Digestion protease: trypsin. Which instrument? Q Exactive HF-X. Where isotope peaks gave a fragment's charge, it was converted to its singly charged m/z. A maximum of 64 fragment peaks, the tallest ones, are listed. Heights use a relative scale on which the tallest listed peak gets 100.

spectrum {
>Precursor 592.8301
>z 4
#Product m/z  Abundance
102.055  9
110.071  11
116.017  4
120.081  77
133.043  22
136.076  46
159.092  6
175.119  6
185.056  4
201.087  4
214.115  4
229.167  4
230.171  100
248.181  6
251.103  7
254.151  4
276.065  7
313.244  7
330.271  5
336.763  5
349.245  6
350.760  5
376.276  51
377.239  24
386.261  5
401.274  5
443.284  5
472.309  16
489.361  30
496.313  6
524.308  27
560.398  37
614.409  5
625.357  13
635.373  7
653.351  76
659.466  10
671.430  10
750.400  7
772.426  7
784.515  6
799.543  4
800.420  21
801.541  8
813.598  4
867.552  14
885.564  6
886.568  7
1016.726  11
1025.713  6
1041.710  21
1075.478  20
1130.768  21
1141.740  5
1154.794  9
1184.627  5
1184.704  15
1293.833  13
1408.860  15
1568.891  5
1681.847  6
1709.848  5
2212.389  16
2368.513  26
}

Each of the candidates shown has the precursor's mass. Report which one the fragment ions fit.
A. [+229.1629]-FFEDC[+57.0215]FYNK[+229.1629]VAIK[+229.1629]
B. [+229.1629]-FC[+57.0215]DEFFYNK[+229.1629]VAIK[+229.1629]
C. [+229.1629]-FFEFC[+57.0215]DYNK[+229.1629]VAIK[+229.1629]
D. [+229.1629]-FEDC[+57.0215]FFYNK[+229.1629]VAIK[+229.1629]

Chosen: C ([+229.1629]-FFEFC[+57.0215]DYNK[+229.1629]VAIK[+229.1629]). Matches (b and y ions) = 12 for A, 10 for B, 15 for C and 10 for D.

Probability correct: 99%
Labelled peaks: immonium E at 102.055, immonium F at 120.081, immonium C(cam) at 133.043, immonium Y at 136.076, cleaved tag at 230.171, internal-C[+57.0215]D at 276.065, a1 at 349.245, y1 at 376.276, b1 at 377.239, internal-NK[+229.1629] at 472.309, y2 at 489.361, a2 at 496.313, b2 at 524.308, y3 at 560.398, a3 at 625.357, internal-YNK[+229.1629] at 635.373, b3 at 653.351, y4 at 659.466, internal-DYNK[+229.1629] at 750.400, a4 at 772.426, b4 at 800.420, y5 at 1016.726, b6 at 1075.478, y6 at 1130.768, y7 at 1293.833, y8 at 1408.860, y9 at 1568.891, a9 at 1681.847, b9 at 1709.848